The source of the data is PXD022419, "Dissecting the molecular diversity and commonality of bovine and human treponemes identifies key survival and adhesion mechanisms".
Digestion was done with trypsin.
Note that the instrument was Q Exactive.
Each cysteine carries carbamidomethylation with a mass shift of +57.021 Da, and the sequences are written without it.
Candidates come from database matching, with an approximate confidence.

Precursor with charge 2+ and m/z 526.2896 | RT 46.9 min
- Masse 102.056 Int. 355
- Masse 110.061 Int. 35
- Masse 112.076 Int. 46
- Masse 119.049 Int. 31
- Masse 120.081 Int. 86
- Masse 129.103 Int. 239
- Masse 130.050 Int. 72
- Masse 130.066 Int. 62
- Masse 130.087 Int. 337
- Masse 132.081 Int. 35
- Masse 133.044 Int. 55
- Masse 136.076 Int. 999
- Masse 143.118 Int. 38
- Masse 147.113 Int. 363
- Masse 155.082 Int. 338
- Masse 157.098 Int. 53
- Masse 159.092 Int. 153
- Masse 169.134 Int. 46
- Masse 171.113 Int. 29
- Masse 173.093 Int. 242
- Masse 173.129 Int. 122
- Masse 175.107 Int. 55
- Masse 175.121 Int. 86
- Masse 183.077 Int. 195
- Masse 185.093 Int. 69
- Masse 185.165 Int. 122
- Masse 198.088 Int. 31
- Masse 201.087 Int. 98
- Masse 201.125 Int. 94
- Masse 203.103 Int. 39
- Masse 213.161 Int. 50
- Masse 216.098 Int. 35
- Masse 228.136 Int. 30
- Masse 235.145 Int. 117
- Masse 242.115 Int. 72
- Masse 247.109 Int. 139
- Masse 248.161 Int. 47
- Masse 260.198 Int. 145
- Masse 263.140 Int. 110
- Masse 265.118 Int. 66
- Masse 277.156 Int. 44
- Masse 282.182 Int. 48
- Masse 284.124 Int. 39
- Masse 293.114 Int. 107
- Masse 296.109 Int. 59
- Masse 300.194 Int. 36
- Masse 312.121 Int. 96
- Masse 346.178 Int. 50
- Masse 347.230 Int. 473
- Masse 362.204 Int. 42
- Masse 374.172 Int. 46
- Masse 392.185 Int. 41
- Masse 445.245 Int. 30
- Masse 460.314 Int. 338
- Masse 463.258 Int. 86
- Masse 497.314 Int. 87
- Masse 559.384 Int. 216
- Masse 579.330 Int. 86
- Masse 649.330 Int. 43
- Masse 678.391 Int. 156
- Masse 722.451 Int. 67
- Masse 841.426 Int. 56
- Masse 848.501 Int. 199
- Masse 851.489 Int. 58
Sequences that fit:
1. EAEYVISLK (very high, 99%)
Modified residues: none
Molecular formula: C48H78N10O16
Calculated mass: 1050.5597 Da
Error: +4.7 ppm
Matched intensity: 67%
Cleavages seen: 7 of 8
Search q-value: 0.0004
Measured neutral mass: 1050.565 Da
Ion assignments: y1 = 147.113, y2 = 260.198, y3 = 347.230, y4 = 460.314, y5 = 559.384, y6 = 722.451, y7 = 851.489, b2 = 201.087, y1-H2O = 129.103, y1-NH3 = 130.087, b2-H2O = 183.077, b3-H2O = 312.121, a1 = 102.056, a2 = 173.093, internal-IS-CO = 173.129, internal-VI-CO = 185.165, internal-IS = 201.125, internal-VI = 213.161, internal-YV-CO = 235.145, internal-YV = 263.140, internal-EY-CO = 265.118, internal-VIS-H2O = 282.182, internal-EY = 293.114, internal-VIS = 300.194, internal-EYV-H2O = 374.172, internal-EYV = 392.185, internal-YVIS = 463.258, immonium Y = 136.076